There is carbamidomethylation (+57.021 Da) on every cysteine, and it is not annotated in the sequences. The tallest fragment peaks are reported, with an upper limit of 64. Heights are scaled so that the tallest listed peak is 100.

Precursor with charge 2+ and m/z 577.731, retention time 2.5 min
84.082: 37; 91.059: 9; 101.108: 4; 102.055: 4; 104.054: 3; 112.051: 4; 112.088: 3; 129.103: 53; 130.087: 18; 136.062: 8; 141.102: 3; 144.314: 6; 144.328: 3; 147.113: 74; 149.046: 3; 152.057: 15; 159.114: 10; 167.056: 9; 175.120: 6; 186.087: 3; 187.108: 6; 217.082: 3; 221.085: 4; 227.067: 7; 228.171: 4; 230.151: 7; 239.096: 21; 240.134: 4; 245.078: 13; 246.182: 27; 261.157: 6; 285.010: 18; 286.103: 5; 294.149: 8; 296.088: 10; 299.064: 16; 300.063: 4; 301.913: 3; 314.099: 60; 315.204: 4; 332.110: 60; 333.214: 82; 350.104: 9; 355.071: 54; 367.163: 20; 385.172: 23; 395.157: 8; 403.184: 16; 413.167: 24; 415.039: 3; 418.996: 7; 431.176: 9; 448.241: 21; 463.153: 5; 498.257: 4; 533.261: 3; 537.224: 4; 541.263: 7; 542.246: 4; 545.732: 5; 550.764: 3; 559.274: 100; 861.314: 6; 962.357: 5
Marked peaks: 147.11: y1 +K, 294.15: y2 +M(ox), 861.31: b7, 129.10: y1-H2O, 130.09: y1-NH3, 962.36: y8-CH4SO, 240.13: b2-H2O, 101.11: a1, 230.15: a2, 545.73: precursor-CH4SO++, 84.08: imm K-NH3, 102.06: imm E, 104.05: imm M
Peptide candidates:
1. KEEEDDDM(ox)K (confidence 90%)
Chemical formula: C44H71N11O23S
Theoretical neutral mass: 1153.4445 Da
Cleavages seen: 2 of 8
Source protein: Charged multivesicular body protein 4b (CHMP4B, Q9H444)
Protein positions: 207-215
Taxon: Homo sapiens
Measured neutral mass: 1153.447 Da
Order not fixed by the main ion series: K1-D7

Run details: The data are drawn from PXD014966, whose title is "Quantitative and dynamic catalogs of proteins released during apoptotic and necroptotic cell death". Organism(s): Homo sapiens. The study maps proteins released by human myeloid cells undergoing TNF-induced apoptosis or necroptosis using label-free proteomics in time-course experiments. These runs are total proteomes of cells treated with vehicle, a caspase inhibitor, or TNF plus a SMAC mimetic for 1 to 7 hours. Sample details: time: 3 h; method: label-free. The digesting enzyme was trypsin. Fragmented using HCD.